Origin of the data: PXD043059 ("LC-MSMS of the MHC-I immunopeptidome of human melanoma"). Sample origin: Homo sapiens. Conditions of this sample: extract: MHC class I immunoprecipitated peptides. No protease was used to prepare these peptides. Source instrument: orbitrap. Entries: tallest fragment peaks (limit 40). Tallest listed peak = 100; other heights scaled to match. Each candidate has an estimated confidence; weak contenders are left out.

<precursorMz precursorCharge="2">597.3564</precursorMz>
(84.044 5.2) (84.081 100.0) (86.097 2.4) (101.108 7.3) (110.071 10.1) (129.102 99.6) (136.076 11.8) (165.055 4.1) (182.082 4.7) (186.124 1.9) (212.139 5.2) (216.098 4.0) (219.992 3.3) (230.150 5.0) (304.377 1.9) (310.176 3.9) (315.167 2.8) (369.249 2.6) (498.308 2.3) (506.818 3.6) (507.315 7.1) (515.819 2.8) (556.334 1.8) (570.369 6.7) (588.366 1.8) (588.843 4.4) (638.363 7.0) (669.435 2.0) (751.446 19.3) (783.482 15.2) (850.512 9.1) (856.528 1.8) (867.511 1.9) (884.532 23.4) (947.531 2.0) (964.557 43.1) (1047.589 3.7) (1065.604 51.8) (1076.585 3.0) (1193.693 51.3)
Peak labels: 84.081 [imm. K-NH3], 86.097 [imm. L/I], 101.108 [a1], 136.076 [imm. Y], 182.082 [y1], 212.139 [b2-H2O], 230.150 [b2], 310.176 [y2], 315.167 [int(TNV)], 498.308 [b9-NH3++], 506.818 [b9++], 588.843 [parent-NH3++], 638.363 [y5], 751.446 [y6], 850.512 [y7], 867.511 [b8-NH3], 884.532 [b8], 947.531 [y8-NH3], 964.557 [y8], 1047.589 [y9-H2O], 1065.604 [y9], 1193.693 [parent]
Peptide candidates:
#1 KTNVIRTAKY (almost certain, 99%)
Mods: none
Precursor mass error: +4.6 ppm
Bonds covered: 7 of 9
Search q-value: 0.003
From protein: Phospholipid-transporting ATPase IK (ATP8B3, O60423)
Residues: 134-143
Species: Homo sapiens
Precursor neutral mass: 1192.698 Da
Order not fixed by the main ion series: R6-A8